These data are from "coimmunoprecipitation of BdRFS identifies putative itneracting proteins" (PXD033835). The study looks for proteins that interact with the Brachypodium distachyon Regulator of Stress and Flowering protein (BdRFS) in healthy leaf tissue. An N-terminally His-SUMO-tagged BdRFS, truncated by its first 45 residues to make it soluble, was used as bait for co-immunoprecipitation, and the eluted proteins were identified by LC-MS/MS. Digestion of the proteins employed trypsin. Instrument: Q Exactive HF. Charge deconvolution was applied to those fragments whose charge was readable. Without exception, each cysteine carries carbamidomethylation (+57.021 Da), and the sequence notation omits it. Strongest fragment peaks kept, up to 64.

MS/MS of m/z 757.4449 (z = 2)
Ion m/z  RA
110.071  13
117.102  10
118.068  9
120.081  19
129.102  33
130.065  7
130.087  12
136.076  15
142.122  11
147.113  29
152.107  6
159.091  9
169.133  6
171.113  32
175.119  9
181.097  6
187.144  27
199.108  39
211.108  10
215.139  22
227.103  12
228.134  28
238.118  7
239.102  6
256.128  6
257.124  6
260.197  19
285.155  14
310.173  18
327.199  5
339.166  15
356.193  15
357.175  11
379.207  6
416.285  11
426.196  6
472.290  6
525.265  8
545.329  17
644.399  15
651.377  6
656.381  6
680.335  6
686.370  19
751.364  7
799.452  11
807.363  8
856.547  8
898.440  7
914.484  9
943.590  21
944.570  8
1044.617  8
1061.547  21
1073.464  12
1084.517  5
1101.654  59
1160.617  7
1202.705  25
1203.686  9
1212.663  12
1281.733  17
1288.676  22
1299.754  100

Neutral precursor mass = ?
1512.875 Da, which is the difference m/z − 1.00728 multiplied by 2.

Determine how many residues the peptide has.
It contains 15 residues.

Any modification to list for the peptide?
Nope.

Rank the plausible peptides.
LTPTGTSVLVEGVLK
Est. probability: 99%

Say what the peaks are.
129.102  y1-H2O
130.087  y1-NH3
147.113  y1
171.113  int TP-CO
181.097  int TP-H2O
187.144  a2
199.108  int TP
215.139  b2
238.118  int PTG-H2O
256.128  int PTG
260.197  y2
357.175  int TPTG
416.285  y4
472.290  y9^2
545.329  y5
644.399  y6
856.547  y8
943.590  y9
1044.617  y10
1101.654  y11
1202.705  y12
1281.733  y13-H2O
1299.754  y13

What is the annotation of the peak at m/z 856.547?
m/z 856.547 is labelled y8, which refers to the last 8 residues (VLVEGVLK), charge 1+.

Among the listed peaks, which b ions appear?
b2.

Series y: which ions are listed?
y1, y2, y4, y5, y6, y8, y9, y10, y11, y12 and y13.